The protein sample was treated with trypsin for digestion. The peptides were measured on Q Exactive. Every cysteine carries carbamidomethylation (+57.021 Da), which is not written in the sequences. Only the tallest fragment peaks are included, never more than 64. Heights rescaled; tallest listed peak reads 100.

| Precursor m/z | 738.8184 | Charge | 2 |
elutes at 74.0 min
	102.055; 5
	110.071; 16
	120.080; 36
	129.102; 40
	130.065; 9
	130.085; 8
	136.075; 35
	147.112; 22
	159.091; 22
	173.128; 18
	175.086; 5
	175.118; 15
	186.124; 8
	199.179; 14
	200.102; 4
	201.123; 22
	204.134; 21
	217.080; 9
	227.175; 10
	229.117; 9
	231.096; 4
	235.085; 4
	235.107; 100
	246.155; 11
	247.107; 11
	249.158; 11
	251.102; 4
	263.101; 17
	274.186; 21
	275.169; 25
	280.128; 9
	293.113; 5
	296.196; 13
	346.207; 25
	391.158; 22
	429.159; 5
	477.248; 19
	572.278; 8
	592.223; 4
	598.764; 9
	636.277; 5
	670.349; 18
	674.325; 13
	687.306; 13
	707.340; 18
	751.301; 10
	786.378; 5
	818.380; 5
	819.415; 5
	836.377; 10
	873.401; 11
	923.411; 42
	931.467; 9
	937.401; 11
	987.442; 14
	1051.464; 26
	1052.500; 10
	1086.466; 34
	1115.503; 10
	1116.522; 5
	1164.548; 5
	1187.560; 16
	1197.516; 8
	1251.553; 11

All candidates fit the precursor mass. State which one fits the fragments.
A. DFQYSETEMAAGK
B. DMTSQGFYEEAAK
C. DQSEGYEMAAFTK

Select A (DFQYSETEMAAGK). Matched b and y ions: 11 for A, 1 for B and 1 for C.

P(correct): 99%
Annotated peaks: 235.107 [a2], 923.411 [y9], 129.102 [y1-H2O], 120.080 [F immonium], 136.075 [Y immonium], 1086.466 [y10], 346.207 [y4], 275.169 [y3], 147.112 [y1], 391.158 [b3], 204.134 [y2], 477.248 [y5], 707.340 [y7], 263.101 [b2], 836.377 [y8], 598.764 [y11-H2O^2+], 217.080 [int(SE)], 130.085 [y1-NH3], 1197.516 [y11-NH3], 186.124 [y2-H2O], 102.055 [E immonium], 251.102 [int(YS)], 231.096 [int(ET)], 200.102 [int(AAG)]